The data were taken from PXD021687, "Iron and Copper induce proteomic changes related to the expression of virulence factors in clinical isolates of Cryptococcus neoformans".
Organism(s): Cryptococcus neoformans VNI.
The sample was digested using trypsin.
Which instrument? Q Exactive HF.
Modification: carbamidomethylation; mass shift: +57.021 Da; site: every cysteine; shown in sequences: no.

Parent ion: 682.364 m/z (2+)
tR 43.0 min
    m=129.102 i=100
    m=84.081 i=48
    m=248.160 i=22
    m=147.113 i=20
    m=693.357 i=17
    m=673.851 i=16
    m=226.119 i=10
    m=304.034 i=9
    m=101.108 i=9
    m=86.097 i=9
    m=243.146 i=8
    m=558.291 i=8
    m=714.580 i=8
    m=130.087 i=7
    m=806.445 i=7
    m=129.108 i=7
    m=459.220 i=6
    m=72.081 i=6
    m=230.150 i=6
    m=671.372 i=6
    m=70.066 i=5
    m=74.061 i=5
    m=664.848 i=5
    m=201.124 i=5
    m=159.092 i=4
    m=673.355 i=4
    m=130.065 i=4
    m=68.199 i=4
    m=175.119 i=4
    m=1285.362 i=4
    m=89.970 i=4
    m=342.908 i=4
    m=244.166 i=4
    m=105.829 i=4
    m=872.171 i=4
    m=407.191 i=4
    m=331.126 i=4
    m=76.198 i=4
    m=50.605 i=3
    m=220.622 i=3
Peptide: KNSEVLGTTWTK
ID confidence: almost certain, 99%
Not ruled out: none
Chemical formula: C60H98N16O20 | Calculated monoisotopic mass: 1362.7143 Da | Bonds covered: 6 of 11 | Organism: Cryptococcus neoformans
Ions assigned: 72.081 = immonium V | 74.061 = immonium T | 84.081 = immonium K-NH3 | 86.097 = immonium L/I | 101.108 = a1 | 129.102 = y1-H2O | 130.087 = y1-NH3 | 147.113 = y1 | 159.092 = immonium W | 226.119 = b2-NH3 | 230.150 = y2-H2O | 243.146 = b2 | 248.160 = y2 | 331.126 = int NSE | 459.220 = b4 | 558.291 = b5 | 671.372 = b6 | 673.355 = precursor-H2O++ | 673.851 = precursor-NH3++ | 693.357 = y6 | 806.445 = y7